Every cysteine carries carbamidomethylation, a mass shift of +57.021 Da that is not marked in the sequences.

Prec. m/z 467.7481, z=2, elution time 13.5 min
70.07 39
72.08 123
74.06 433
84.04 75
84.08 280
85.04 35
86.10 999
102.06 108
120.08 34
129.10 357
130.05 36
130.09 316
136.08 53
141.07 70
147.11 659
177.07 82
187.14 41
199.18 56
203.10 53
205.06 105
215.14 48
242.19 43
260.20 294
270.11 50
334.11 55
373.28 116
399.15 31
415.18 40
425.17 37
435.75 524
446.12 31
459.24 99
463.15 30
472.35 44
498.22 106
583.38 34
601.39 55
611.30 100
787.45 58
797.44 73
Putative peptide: M[Oxidation]GEEVILK
How sure: very strong, 99%
Modified residues: oxidation on M1; Elemental formula: C40H71N9O14S; Monoisotopic mass: 933.4841 Da; Mass error: -2.6 ppm; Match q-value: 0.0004; From protein: Biotin and thiamin synthesis associated (Cthe_0654, A3DD60); Position in protein: 421-428; Order taken from the database: none
Peak assignments: immonium V = 72.08 | immonium E-H2O = 84.04 | immonium K-NH3 = 84.08 | immonium L/I = 86.10 | immonium E = 102.06 | y1-H2O = 129.10 | y1-NH3 = 130.09 | b2-CH4SO = 141.07 | y1 = 147.11 | a2 = 177.07 | b2 = 205.06 | y2-H2O = 242.19 | y2 = 260.20 | b3-CH4SO = 270.11 | b3 = 334.11 | y3 = 373.28 | b4-CH4SO = 399.15 | int. GEEV = 415.18 | p-CH4SO^2+ = 435.75 | p-NH3^2+ = 459.24 | b4 = 463.15 | y4 = 472.35 | b5-CH4SO = 498.22 | y5-H2O = 583.38 | y5 = 601.39 | b6-CH4SO = 611.30 | y7 = 787.45

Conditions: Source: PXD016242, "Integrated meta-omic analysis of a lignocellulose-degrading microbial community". Enzyme: trypsin. Spectra from Q Exactive, fragmentation method HCD.